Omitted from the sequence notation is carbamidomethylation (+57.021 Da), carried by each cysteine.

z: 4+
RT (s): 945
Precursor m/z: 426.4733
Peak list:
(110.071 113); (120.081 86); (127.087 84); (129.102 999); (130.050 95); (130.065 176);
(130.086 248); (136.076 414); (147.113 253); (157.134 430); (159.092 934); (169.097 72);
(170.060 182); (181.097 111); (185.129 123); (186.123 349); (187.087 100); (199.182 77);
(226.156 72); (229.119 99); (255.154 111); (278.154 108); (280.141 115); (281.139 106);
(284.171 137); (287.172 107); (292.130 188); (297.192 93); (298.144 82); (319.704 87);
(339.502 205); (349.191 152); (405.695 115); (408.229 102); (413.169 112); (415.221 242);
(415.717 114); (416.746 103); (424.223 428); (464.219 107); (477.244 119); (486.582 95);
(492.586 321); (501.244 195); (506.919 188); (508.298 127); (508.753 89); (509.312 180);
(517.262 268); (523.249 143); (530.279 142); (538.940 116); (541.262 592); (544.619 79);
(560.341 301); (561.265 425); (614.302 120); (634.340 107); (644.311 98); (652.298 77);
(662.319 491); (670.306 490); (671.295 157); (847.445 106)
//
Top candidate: no reliable match
Neutral mass: 1701.864 Da

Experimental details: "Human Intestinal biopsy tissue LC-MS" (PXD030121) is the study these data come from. Organism: Homo sapiens. The enzyme used for digestion was trypsin. The peptide ions were fragmented by HCD; the mass spectrometer was Orbitrap Exploris 480.